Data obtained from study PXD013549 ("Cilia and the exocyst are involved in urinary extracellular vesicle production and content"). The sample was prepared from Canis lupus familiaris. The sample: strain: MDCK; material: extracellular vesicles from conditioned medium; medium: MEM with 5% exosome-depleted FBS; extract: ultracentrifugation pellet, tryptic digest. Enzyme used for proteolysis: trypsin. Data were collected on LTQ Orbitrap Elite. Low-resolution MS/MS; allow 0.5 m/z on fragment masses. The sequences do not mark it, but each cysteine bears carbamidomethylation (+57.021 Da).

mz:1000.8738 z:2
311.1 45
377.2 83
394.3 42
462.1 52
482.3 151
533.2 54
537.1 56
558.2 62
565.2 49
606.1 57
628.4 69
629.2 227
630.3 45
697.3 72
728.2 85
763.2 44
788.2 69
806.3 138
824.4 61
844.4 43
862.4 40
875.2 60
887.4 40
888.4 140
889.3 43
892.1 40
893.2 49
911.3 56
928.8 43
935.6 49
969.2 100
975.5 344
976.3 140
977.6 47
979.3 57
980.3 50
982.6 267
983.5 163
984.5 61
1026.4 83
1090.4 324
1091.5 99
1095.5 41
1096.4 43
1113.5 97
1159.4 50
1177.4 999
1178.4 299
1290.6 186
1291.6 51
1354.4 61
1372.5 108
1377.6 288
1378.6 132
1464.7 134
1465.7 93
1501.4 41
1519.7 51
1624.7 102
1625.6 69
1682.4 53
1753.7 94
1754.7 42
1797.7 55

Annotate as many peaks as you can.
377.2 b3+ | 482.3 y4+ | 537.1 b4+ | 606.1 b5-H2O+ | 629.2 y5+ | 630.3 y5+ isotope | 728.2 y6+ | 806.3 b7-H2O+ | 824.4 b7+ | 888.4 y7+ | 889.3 y7+ isotope | 893.2 b8-H2O+ | 911.3 b8+ | 975.5 y8+ | 1026.4 b9+ | 1090.4 y9+ | 1091.5 y9+ isotope | 1095.5 b10-H2O+ | 1096.4 b10-NH3+ | 1113.5 b10+ | 1159.4 y10-H2O+ | 1177.4 y10+ | 1178.4 y10+ isotope | 1290.6 y11+ | 1291.6 y11+ isotope | 1354.4 b12-H2O+ | 1372.5 b12+ | 1377.6 y12+ | 1378.6 y12+ isotope | 1464.7 y13+ | 1465.7 y13+ isotope | 1501.4 b13-H2O+ | 1519.7 b13+ | 1624.7 y14+ | 1625.6 y14+ isotope | 1753.7 y15+ | 1754.7 y15+ isotope | 1797.7 b15+

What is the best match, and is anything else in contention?
SCECSSLSDSCVM(ox)YDGK, very high

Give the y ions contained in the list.
y4, y5, y6, y7, y8, y9, y10, y11, y12, y13, y14 and y15.

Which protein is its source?
Tetraspanin (TSPAN8, A0A8C0S7T2), residues 171 to 187.